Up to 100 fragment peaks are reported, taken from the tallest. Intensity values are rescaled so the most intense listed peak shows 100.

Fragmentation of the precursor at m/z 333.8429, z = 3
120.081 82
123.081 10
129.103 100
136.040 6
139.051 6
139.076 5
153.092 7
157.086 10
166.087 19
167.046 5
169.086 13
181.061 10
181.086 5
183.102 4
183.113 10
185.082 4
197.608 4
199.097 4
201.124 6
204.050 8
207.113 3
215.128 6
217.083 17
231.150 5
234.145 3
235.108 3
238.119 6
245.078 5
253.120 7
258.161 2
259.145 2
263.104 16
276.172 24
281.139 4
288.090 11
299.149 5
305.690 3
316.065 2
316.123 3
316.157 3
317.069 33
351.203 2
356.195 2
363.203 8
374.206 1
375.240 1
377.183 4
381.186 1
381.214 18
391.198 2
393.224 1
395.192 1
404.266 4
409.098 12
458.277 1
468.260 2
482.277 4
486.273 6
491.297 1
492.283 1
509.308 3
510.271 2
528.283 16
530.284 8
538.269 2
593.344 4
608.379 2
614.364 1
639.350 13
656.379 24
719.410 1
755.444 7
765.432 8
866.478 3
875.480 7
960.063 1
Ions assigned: F immonium (120.08); y1 (166.09); a2 (217.08); y2-H2O (235.11); b2 (245.08); y2 (253.12); y3-H2O (363.20); b6++ (374.21); int(VKF) (375.24); y3 (381.21); int(KFK) (404.27); int(KFKS) (491.30); y4-H2O (510.27); y4 (528.28); y5-NH3 (639.35); y5 (656.38); y6 (755.44); y7-H2O (866.48)
Sequences that fit:
  DEVKFKSF [99%]
Modifications: none; Precursor mass error: -0.4 ppm; Bond coverage: 6 of 7; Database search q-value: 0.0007; Source protein: E3 ubiquitin-protein ligase Jade-2 (JADE2, Q9NQC1); Location: 353-360; Neutral mass: 998.507 Da; Order not shown by the fragments: D1-E2

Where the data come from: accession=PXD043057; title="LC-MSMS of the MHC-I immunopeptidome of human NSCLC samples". Organism(s): Homo sapiens. Sample preparation did not include digestion with a protease. The spectra were recorded on orbitrap.